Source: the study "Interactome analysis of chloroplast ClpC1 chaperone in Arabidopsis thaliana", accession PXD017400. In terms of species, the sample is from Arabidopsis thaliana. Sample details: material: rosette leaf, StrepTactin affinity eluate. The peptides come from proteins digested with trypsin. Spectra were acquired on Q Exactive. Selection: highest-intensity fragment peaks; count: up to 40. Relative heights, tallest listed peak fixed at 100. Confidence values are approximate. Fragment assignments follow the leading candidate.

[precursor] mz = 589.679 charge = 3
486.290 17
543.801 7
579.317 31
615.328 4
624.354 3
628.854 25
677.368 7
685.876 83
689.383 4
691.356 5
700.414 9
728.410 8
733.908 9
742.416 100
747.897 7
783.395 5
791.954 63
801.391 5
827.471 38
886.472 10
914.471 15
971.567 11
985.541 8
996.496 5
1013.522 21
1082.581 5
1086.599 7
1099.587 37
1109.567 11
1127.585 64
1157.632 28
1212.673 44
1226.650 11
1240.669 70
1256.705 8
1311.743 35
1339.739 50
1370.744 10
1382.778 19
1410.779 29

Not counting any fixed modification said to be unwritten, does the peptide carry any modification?
None to report.

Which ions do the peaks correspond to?
486.290 = y9(2+), 543.801 = y10(2+), 579.317 = y11(2+), 628.854 = y12(2+), 677.368 = y13-NH3(2+), 685.876 = y13(2+), 733.908 = y14-NH3(2+), 742.416 = y14(2+), 791.954 = y15(2+), 827.471 = y16(2+), 971.567 = y9, 1086.599 = y10, 1157.632 = y11, 1256.705 = y12, 1370.744 = y13, 1382.778 = a14, 1410.779 = b14

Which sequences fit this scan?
{"LAVLNVADNRISGSIPK": "99%"}

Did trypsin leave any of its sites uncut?
The chain stayed uncut after R10, which makes 1.